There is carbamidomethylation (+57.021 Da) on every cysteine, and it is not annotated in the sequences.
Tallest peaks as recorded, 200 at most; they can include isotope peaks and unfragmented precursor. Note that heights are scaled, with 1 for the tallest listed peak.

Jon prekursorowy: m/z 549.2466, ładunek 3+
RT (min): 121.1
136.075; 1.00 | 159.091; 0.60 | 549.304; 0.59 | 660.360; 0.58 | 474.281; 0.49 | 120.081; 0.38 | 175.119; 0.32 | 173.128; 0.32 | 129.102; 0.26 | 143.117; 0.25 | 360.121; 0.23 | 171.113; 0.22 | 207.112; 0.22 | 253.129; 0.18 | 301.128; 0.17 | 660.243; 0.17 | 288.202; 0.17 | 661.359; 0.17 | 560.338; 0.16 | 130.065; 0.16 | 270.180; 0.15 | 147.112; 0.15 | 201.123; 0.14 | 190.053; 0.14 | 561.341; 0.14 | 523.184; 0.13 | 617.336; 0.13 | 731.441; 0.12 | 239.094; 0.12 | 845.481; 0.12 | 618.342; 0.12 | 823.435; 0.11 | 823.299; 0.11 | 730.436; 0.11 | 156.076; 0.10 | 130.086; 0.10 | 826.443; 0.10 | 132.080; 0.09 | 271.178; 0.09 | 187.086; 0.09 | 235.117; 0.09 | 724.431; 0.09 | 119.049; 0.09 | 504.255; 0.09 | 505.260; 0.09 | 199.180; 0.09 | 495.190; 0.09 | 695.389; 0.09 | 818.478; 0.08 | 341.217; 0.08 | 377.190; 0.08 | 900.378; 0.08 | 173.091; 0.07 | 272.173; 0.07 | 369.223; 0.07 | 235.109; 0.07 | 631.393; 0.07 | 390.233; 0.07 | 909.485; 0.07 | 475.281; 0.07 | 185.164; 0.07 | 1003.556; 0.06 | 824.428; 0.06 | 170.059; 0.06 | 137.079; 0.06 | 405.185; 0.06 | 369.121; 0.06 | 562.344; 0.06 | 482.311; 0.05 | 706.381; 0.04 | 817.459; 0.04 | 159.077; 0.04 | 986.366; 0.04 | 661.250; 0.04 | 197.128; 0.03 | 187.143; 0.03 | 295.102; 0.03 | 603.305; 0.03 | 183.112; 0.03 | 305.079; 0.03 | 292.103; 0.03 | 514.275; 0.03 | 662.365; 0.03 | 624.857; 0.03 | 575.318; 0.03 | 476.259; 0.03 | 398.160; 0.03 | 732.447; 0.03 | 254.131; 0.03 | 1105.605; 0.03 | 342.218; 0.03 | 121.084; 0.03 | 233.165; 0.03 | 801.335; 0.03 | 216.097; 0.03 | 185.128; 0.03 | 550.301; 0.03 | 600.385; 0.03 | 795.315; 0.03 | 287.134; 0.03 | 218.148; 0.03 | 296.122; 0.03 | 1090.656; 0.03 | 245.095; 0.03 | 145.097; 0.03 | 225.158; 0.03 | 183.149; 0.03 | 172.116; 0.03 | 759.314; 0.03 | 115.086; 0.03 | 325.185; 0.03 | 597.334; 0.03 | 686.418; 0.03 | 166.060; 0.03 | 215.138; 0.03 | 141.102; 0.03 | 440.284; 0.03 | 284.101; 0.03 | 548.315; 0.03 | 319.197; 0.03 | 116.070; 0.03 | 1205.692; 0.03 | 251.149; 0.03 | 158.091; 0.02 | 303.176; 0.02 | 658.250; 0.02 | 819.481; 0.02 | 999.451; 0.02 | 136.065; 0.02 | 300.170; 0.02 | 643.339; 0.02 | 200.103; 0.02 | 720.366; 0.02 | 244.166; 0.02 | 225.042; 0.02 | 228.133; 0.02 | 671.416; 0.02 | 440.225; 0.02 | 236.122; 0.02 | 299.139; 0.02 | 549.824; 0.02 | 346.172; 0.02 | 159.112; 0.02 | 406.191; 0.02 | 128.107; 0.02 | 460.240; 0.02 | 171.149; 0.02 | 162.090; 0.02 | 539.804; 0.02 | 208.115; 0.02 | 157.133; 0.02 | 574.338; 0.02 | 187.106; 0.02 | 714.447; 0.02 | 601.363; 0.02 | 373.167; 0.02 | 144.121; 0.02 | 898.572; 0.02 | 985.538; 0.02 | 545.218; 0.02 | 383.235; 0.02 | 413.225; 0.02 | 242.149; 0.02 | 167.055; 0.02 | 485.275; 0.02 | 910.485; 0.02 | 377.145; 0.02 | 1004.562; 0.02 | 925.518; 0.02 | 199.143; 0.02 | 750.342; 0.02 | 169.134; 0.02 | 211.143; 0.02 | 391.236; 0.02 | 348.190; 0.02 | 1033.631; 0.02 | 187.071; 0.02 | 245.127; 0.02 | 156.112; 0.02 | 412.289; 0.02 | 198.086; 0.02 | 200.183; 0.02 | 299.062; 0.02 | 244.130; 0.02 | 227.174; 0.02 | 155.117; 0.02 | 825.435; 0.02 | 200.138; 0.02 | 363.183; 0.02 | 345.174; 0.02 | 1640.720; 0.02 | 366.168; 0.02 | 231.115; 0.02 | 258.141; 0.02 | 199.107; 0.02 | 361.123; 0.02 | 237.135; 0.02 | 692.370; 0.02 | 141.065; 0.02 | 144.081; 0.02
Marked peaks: 175.12 -> y1, 288.20 -> y2, 474.28 -> y3, 660.36 -> y4, 301.13 -> b2, 545.22 -> b4, 660.24 -> b5, 823.30 -> b6, 986.37 -> b7, 158.09 -> y1-NH3, 271.18 -> y2-NH3, 643.34 -> y4-NH3, 795.32 -> a6, 360.12 -> PM(ox)D internal, 523.18 -> PM(ox)DY internal, 136.08 -> imm. Y, 159.09 -> imm. W, 137.08 -> imm. Y 13C, 361.12 -> PM(ox)D internal 13C, 475.28 -> y3 13C, 661.25 -> b5 13C, 661.36 -> y4 13C, 662.37 -> y4 13C2
Possible peptides:
#1 YHPM(ox)DYYWWLR	99%
Chemical formula: C81H100N18O18S; Calculated mass: 1644.7184 Da; Matched intensity: 32%; From protein: D-beta-hydroxybutyrate dehydrogenase, mitochondrial (Bdh1, Q80XN0); Measured neutral mass: 1644.718 Da

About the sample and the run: The sample material stems from Mus musculus. The sample: material: whole brain; genotype: wild type (Grb2 fl/fl control). Enzymatic digestion was performed using trypsin. The peptide ions were fragmented by HCD; the mass spectrometer was Q Exactive Plus.